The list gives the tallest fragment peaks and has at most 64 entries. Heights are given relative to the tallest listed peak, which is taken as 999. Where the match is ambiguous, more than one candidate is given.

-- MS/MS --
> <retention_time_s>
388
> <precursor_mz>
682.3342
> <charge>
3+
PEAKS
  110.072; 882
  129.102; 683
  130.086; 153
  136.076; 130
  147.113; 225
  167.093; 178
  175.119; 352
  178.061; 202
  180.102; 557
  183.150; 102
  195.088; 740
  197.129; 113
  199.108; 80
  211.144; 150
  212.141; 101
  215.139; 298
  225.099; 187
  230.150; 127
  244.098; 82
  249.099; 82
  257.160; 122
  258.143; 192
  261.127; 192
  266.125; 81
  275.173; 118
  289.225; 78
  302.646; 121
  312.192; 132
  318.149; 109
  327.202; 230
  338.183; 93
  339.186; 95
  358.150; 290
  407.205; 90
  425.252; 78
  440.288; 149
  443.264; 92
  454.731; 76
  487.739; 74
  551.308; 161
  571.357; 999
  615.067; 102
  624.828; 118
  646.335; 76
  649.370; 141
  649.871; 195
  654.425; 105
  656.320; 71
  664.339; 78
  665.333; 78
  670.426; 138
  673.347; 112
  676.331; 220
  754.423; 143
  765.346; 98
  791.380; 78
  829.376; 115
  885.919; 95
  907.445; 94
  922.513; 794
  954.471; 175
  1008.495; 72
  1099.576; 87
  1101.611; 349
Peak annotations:
  147.113 y1 +K
  275.173 y2 +Q
  1008.495 y8
  954.471 y17(2+)
  225.099 b2 +HS
  454.731 b9(2+)
  765.346 b14(2+)
  829.376 b15(2+) +Q
  885.919 b16(2+) +L
  129.102 y1-H2O
  130.086 y1-NH3
  257.160 y2-H2O
  258.143 y2-NH3
  676.331 parent-H2O(3+)
  110.072 H immonium
Candidate: HSGRPGGMKEETFDQLQK
Confidence: high
Modifications: none
Monoisotopic mass: 2043.9796 Da
Precursor mass error: +0.6 ppm
Backbone bonds with an ion: 8 of 17
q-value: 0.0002
Source protein: Large ribosomal subunit protein uL13c (LOC100835720, I1HRK1)
Residues: 155-172
Organism: Brachypodium distachyon
Order not fixed by the main ion series: G3-K9, E11-D14

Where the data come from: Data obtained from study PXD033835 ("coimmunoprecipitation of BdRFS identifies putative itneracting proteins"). The specimen is from Brachypodium distachyon. The study looks for proteins that interact with the Brachypodium distachyon Regulator of Stress and Flowering protein (BdRFS) in healthy leaf tissue. An N-terminally His-SUMO-tagged BdRFS, truncated by its first 45 residues to make it soluble, was used as bait for co-immunoprecipitation, and the eluted proteins were identified by LC-MS/MS. Digestion of the proteins employed trypsin. MS/MS on Q Exactive HF, fragmentation by HCD.